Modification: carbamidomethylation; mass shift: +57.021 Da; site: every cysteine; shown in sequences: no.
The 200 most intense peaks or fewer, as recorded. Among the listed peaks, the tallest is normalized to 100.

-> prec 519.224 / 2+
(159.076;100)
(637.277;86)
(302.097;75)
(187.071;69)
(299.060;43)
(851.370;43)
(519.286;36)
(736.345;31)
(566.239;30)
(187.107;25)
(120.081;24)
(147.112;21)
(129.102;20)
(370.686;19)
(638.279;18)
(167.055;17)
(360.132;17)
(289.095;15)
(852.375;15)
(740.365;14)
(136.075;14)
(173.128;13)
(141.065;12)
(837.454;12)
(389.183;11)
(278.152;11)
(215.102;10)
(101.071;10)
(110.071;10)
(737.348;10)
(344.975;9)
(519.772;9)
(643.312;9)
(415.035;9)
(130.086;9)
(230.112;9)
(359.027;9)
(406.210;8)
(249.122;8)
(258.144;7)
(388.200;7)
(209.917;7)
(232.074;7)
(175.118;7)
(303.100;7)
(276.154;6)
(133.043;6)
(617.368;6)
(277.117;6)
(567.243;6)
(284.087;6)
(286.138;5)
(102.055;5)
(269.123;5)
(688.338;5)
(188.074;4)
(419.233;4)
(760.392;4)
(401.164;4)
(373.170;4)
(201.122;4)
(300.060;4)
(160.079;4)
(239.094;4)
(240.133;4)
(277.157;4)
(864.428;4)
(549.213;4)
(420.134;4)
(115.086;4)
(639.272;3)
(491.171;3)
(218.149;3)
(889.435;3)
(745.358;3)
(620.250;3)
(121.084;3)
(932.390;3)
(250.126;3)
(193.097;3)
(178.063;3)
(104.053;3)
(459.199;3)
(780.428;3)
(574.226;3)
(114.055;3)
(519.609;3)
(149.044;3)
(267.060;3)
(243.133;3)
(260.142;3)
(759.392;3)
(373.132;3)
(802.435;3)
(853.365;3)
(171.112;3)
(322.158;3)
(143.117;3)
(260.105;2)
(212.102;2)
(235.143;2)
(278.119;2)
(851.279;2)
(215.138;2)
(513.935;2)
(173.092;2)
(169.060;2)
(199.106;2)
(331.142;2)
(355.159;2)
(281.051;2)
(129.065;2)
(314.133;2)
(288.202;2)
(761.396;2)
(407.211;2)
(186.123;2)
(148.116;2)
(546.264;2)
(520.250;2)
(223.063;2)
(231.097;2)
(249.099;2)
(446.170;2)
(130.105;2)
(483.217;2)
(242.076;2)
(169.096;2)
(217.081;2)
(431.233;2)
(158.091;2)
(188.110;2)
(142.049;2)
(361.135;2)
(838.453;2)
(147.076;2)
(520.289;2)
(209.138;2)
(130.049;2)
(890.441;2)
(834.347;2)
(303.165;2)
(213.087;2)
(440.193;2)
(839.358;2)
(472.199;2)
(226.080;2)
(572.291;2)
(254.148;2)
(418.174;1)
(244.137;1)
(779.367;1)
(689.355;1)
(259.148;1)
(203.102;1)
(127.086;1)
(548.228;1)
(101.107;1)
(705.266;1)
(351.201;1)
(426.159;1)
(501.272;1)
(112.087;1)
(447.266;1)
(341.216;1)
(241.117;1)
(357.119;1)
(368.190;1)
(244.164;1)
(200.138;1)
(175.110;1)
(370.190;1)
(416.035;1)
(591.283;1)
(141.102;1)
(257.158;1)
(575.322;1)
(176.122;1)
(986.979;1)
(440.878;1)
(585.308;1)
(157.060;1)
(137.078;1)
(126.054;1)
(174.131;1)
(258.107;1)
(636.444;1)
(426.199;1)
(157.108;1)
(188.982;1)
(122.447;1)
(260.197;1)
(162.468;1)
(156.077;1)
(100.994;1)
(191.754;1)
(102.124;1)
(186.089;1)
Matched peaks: 159.076 a2+, 637.277 y5+, 302.097 b3+, 187.071 b2+, 851.370 y7+, 736.345 y6+, 566.239 y4+, 187.107 int DV-CO, 147.112 y1+, 129.102 y1-H2O+, 638.279 y5+ isotope, 360.132 int ACQ, 289.095 int CQ, 852.375 y7+ isotope, 389.183 y3-NH3+, 278.152 y2+, 215.102 int DV, 101.071 imm. Q, 737.348 y6+ isotope, 130.086 y1-NH3+, 406.210 y3+, 388.200 y3-H2O+, 232.074 int AC, 303.100 b3+ isotope, 133.043 imm. C(cam), 567.243 y4+ isotope, 284.087 b3-H2O+, 286.138 int ADV, 188.074 b2+ isotope, 401.164 b4+, 373.170 a4+, 160.079 a2+ isotope, 549.213 y4-NH3+, 420.134 int CQM, 491.171 int ACQM, 620.250 y5-NH3+, 104.053 imm. M, 459.199 int VACQ, 260.142 y2-H2O+, 171.112 int VA, 143.117 int VA-CO, 260.105 int QM, 169.060 b2-H2O+, 331.142 int VAC, 407.211 y3+ isotope, 148.116 y1+ isotope, 446.170 int DVAC, 130.105 y1-H2O+ isotope, 188.110 int DV-CO isotope, 361.135 int ACQ isotope, 834.347 y7-NH3+, 472.199 b5+, 548.228 y4-H2O+, 101.107 imm. K
Possible sequences:
* DADVACQMK (prob. 0.99)
Mods: only the fixed ones; Formula: C40H68N12O16S2; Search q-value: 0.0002

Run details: The biological source of the sample is Actinia fragacea. Conditions of this sample: extract: SDT buffer protein extract, trypsin digest. Proteolytic enzyme: trypsin. The data come from Q Exactive HF.